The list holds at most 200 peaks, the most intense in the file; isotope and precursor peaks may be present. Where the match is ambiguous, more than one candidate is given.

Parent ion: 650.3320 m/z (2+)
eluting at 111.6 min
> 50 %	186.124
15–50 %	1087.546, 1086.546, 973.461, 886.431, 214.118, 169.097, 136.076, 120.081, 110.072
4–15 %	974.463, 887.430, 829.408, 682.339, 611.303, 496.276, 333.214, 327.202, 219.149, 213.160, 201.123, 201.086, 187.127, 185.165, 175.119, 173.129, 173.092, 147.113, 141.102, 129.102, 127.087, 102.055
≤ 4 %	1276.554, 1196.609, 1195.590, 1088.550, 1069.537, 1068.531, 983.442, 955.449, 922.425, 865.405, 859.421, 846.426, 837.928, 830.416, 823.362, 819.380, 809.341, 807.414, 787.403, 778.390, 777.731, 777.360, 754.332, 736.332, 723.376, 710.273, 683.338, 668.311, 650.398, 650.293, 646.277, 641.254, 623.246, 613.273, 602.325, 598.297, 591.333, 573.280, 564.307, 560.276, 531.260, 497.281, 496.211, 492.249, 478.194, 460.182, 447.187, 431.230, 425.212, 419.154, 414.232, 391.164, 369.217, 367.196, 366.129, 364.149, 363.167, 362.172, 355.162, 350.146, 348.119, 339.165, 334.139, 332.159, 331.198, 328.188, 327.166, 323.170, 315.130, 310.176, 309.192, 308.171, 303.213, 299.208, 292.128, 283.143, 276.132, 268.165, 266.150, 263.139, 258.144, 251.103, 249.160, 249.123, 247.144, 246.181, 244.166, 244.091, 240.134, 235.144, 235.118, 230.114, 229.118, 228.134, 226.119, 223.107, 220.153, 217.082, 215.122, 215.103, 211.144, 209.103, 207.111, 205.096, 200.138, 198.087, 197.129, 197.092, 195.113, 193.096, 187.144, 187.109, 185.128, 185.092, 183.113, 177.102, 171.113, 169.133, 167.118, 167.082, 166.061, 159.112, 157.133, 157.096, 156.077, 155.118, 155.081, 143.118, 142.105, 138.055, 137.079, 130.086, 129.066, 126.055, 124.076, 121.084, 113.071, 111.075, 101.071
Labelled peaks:
  147.113 y1 +K
  246.181 y2 +V
  333.214 y3 +S
  496.276 y4 +Y
  611.303 y5 +D
  682.339 y6 +A
  829.408 y7 +F
  886.431 y8 +G
  973.461 y9 +S
  1086.546 y10 +L
  214.118 b2 +NV
  327.202 b3 +L
  414.232 b4 +S
  129.102 y1-H2O
  130.086 y1-NH3
  955.449 y9-H2O
  1068.531 y10-H2O
  197.092 b2-NH3
  309.192 b3-H2O
  310.176 b3-NH3
  186.124 a2
  299.208 a3
  159.112 internal-SV-CO
  169.097 internal-SV-H2O
  173.129 internal-LS-CO
  177.102 internal-GF-CO
  183.113 internal-LS-H2O
  185.165 internal-VL-CO
  187.109 internal-SV
  201.123 internal-LS
  205.096 internal-GF
  213.160 internal-VL
  223.107 internal-YS-CO
  240.134 internal-LSG-H2O
  251.103 internal-YS
  258.144 internal-LSG
  276.132 internal-GFA
  292.128 internal-SGF
  334.139 internal-FAD
  348.119 internal-DYS-H2O
  363.167 internal-SGFA
  366.129 internal-DYS
  120.081 imm. F
  136.076 imm. Y
  121.084 imm. F isotope
  137.079 imm. Y isotope
  187.127 a2 isotope
  215.122 b2 isotope
  497.281 y4 isotope
  683.338 y6 isotope
  830.416 y7 isotope
  887.430 y8 isotope
  974.463 y9 isotope
  1069.537 y10-H2O isotope
  1087.546 y10 isotope
  1088.550 y10 2nd isotope
Top candidate: NVLSGFADYSVK, near certain
Molecular formula: C59H90N14O19
Precursor mass error: -0.9 ppm
Share of listed intensity explained: 72%
Order not shown by the fragments: N1-V2

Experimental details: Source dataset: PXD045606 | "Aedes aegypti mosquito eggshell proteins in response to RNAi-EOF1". Origin (species): Aedes aegypti aegypti. Conditions of this sample: material: eggshell from mature ovarian follicles; extract: 6 M guanidine hydrochloride extraction, gel band; time: 4 days after blood meal. Enzyme used for proteolysis: trypsin. Instrument: Q Exactive Plus.